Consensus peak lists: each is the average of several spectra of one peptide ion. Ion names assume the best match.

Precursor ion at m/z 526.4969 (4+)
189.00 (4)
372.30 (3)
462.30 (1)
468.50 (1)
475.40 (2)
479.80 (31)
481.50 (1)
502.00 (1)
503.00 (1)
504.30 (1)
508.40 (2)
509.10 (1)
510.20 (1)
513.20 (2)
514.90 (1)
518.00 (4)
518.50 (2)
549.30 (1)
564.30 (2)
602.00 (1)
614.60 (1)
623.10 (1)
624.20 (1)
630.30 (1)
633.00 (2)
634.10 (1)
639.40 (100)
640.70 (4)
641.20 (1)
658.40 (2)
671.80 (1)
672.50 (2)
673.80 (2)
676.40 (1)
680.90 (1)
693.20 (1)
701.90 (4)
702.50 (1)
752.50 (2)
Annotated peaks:
y7++: 372.30
y13++: 701.90
y18+++: 639.40
b2 +ST: 189.00
Suggested sequence: STPSQVTSAEEKDGHSPMSK (prob. 99%)
PTMs: none | Molecular formula: C85H139N25O35S | Share of listed intensity explained: 57% | Source protein: Microtubule-associated protein 1A (Map1a, P34926)

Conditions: The sample was taken from Rattus norvegicus. For these spectra the fragmentation method was CID. Fragment m/z values are accurate only to about 0.5.